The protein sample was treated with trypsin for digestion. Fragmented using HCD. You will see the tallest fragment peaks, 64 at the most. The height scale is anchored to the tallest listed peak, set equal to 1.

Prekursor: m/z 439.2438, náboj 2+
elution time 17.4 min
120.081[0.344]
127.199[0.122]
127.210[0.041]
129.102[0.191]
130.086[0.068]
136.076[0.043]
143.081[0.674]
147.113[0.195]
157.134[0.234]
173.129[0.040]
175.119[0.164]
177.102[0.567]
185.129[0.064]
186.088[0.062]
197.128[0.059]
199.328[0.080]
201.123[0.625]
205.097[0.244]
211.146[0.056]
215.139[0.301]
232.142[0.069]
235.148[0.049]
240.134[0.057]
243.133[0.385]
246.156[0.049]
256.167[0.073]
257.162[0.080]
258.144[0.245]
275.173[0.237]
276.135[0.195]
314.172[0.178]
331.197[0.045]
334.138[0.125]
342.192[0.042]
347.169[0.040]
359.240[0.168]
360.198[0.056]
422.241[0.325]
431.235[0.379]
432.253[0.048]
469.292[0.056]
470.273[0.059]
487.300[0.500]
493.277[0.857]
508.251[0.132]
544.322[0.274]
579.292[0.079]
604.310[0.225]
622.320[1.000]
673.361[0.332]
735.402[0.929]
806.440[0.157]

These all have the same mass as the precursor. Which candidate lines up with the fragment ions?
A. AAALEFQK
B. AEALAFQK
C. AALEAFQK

C, namely AALEAFQK. Counting the matched b and y ions gives 6 for A, 5 for B and 9 for C.

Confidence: high
Fragment annotation: 622.320 -> y(5), 735.402 -> y(6), 493.277 -> y(4), 143.081 -> b(2), 243.133 -> internal LE, 120.081 -> Imm-F, 422.241 -> y(3), 215.139 -> internal LE-CO, 258.144 -> y(2)-NH3, 275.173 -> y(2), 157.134 -> internal AL-CO, 604.310 -> y(5)-H2O, 276.135 -> internal FQ, 147.113 -> y(1), 129.102 -> y(1)-H2O, 314.172 -> internal ALE, 806.440 -> y(7), 257.162 -> y(2)-H2O, 256.167 -> b(3), 130.086 -> y(1)-NH3, 185.129 -> internal AL, 347.169 -> internal AFQ